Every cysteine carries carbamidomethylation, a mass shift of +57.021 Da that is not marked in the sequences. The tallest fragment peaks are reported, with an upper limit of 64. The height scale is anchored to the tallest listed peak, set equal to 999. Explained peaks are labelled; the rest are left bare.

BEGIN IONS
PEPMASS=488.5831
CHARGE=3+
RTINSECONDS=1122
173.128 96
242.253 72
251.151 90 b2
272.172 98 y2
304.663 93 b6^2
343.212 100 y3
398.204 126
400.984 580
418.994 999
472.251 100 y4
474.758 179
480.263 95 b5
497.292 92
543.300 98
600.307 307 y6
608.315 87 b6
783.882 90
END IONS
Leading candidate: LHSAAQQQGAEAPR 0.99
Intensity explained: 29%
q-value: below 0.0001
Measured neutral mass: 1462.727 Da
Stretches of unproven order: L1-H2, S3-A5, G9-A10, P13-R14

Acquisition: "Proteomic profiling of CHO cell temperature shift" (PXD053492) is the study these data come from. The origin of the sample is Cricetulus griseus. The sample: strain: CHO-K1 (monoclonal antibody producing); material: cells; medium: SFM-II; treatment: 37 °C (no shift). The sample was digested using trypsin. Fragmentation was carried out by HCD, with Orbitrap Eclipse as the instrument.